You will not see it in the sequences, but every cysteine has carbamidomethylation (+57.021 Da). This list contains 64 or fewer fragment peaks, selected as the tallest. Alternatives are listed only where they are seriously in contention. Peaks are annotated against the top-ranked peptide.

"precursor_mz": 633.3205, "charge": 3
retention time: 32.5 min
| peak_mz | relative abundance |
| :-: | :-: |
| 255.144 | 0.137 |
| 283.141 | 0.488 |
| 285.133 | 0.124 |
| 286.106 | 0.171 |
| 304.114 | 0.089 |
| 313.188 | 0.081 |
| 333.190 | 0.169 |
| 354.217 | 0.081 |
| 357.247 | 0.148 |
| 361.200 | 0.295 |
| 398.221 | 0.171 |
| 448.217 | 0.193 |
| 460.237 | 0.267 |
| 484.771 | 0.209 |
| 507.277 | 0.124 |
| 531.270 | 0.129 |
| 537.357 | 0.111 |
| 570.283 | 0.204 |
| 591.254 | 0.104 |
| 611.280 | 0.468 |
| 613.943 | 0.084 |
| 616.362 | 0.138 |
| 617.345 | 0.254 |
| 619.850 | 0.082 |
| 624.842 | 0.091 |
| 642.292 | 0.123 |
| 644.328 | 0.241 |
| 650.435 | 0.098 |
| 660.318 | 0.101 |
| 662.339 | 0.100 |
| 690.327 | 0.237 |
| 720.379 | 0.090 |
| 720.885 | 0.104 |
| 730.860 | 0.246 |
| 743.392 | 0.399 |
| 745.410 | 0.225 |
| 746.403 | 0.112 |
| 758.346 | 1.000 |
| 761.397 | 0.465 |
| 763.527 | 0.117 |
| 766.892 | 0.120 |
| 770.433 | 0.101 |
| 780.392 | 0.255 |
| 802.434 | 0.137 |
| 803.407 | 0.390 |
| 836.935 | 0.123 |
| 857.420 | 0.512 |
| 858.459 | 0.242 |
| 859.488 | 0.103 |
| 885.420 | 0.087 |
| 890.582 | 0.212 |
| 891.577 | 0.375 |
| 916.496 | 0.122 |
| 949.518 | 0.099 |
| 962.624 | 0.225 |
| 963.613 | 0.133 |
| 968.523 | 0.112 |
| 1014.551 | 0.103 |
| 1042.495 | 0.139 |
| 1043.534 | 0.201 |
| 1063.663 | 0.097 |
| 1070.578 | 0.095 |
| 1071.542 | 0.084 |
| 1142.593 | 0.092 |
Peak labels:
m/z 361.20: y2+ +WR
m/z 591.25: y4+ +DD
m/z 690.33: y5+ +V
m/z 803.41: y6+ +I
m/z 916.50: y7+ +I
m/z 507.28: y8++ +P
m/z 1070.58: y9+ +G
m/z 885.42: b9+
m/z 642.29: b6-H2O+
Call: QAMDTIPAGPIIVDDWR
Probability: 0.90
Formula: C84H132N22O26S | Precursor mass error: -0.4 ppm | Species: Myxococcus xanthus | Precursor neutral mass: 1896.940 Da | Order taken from the database: Q1-A8, W16-R17
Apparently also in the isolation window: FHLYTVPGQVFYDASR, 3+, precursor 633.98. Ions: y3+ 333.19, b3+ 398.22, y4+ 448.22, y5+ 611.28, b6+ 761.40, y7+ 857.42, b7+ 858.46, y9+ 1042.50, b9+ 1043.53

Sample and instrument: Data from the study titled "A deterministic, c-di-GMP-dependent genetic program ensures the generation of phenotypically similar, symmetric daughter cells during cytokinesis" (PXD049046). Sample: Myxococcus xanthus. Conditions of this sample: material: cells; treatment: biotin 100 µM and cephalexin 35 µg/ml; time: 4 h; medium: 1% CTT liquid medium; extract: streptavidin enrichment of biotinylated proteins, on-bead tryptic digest. Digest: trypsin. Fragmentation by HCD; spectra measured on Orbitrap Exploris 480.